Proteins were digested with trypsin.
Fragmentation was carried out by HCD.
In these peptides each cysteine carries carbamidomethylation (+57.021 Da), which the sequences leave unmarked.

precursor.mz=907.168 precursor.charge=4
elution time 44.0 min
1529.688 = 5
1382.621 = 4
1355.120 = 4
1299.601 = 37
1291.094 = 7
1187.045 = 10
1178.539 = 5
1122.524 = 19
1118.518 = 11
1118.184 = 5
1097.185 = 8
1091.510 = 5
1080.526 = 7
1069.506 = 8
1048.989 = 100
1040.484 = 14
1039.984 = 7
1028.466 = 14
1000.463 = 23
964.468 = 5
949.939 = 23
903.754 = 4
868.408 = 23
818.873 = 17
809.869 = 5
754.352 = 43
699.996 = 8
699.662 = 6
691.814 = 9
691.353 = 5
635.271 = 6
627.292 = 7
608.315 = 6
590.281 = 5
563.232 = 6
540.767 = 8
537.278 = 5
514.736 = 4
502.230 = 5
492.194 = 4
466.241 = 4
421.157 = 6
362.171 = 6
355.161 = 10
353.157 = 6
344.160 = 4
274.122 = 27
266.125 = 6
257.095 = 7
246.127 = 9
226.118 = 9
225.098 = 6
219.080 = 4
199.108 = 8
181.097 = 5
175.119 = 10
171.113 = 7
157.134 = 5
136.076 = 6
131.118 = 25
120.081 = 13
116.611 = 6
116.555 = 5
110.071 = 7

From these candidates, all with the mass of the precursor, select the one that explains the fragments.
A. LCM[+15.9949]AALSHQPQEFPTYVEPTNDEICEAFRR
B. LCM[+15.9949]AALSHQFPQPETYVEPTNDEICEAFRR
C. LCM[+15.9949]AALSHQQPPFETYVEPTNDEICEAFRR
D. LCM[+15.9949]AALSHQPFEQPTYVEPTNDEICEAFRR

A
Matched b and y ions stand at 24 for A, 16 for B, 18 for C and 19 for D.

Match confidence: near certain, 99%
Peaks accounted for:
- y1, 175.119
- y8, 1080.526
- y8²⁺, 540.767
- y12²⁺, 754.352
- y13²⁺, 818.873
- y14²⁺, 868.408
- y15²⁺, 949.939
- y16²⁺, 1000.463
- y17²⁺, 1048.989
- y17³⁺, 699.662
- y18²⁺, 1122.524
- y19²⁺, 1187.045
- y21²⁺, 1299.601
- y28³⁺, 1118.184
- b2, 274.122
- b3, 421.157
- b4, 492.194
- b5, 563.232
- b9, 1028.466
- b9²⁺, 514.736
- b11²⁺, 627.292
- b12, 1382.621
- b12²⁺, 691.814
- b13, 1529.688
- y13-H2O²⁺, 809.869
- y17-H2O²⁺, 1039.984
- y17-NH3²⁺, 1040.484
- y21-NH3²⁺, 1291.094
- y22-NH3²⁺, 1355.120
- b9-CH4SO, 964.468
- a2, 246.127
- internal PT-CO, 171.113
- internal PT-H2O, 181.097
- internal PT, 199.108
- internal M[+15.9949]A, 219.080
- internal SH, 225.098
- internal QP, 226.118
- internal HQ, 266.125
- internal PTY-H2O, 344.160
- internal SHQ, 353.157
- internal PQE, 355.161
- internal PTY, 362.171
- internal LSHQ, 466.241
- internal PQEF, 502.230
- internal PTYVE, 590.281
- immonium H, 110.071
- immonium F, 120.081
- immonium Y, 136.076
- y17³⁺ 13C, 699.996
- y28³⁺ 13C, 1118.518